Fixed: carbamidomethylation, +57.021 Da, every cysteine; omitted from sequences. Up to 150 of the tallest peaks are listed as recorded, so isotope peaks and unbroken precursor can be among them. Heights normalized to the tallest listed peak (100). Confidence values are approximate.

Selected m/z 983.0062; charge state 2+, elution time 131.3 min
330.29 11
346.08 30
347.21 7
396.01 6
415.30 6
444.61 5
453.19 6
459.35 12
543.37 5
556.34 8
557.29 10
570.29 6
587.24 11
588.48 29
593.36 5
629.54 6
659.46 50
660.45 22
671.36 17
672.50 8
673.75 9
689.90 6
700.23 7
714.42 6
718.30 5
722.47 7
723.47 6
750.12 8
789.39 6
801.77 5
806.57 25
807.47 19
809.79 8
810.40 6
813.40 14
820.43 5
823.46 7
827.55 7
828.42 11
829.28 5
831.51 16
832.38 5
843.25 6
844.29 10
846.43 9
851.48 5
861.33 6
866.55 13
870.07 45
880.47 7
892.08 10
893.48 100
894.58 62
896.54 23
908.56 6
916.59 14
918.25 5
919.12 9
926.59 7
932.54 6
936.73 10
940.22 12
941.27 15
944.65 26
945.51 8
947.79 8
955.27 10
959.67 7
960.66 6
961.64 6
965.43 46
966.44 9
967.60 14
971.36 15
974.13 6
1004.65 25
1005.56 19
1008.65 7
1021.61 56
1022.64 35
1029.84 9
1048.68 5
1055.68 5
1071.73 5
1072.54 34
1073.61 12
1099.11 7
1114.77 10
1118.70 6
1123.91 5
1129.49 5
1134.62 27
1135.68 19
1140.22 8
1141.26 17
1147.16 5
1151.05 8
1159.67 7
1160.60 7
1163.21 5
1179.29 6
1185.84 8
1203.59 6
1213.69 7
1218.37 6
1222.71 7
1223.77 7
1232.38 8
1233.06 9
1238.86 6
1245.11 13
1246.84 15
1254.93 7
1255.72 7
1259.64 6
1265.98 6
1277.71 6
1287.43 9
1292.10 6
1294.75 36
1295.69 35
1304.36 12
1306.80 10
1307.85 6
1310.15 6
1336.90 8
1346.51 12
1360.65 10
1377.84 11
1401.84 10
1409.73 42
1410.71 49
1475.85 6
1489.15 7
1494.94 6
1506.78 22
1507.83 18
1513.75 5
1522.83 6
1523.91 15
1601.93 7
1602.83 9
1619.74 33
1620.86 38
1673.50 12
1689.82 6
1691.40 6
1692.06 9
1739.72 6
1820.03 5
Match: IISELDCLQSFAEIAQK 0.99
Mods: only the fixed ones
Elemental formula: C86H141N21O29S
Explained intensity: 52%
Bonds covered: 12 of 16
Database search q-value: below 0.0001
Species: Staphylococcus aureus
Order taken from the database: S3-E4, A15-K17
Peak assignments:
346.08,y3
415.30,a4
459.35,y4
556.34,b5
588.48,y5
659.46,y6
660.45,y6 isotope
671.36,b6
672.50,b6 isotope
789.39,y7-NH3
806.57,y7
813.40,b7-H2O
831.51,b7
832.38,b7 isotope
870.07,y15++
893.48,y8
894.58,y8 isotope
944.65,b8
945.51,b8 isotope
1004.65,y9-NH3
1005.56,y9-NH3 isotope
1021.61,y9
1022.64,y9 isotope
1055.68,b9-NH3
1072.54,b9
1073.61,b9 isotope
1134.62,y10
1135.68,y10 isotope
1159.67,b10
1277.71,y11-NH3
1294.75,y11
1295.69,y11 isotope
1306.80,b11
1307.85,b11 isotope
1360.65,b12-NH3
1377.84,b12
1409.73,y12
1506.78,b13
1507.83,b13 isotope
1522.83,y13
1601.93,b14-H2O
1602.83,b14-NH3
1619.74,b14
1620.86,b14 isotope

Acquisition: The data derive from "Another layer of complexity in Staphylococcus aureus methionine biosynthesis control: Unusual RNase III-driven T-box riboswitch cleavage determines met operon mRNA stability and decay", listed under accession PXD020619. The sample is from Staphylococcus aureus subsp. aureus str. Newman. Protein digestion was performed with trypsin. MS2 fragmentation method: CID. Low-resolution MS/MS; allow 0.5 m/z on fragment masses.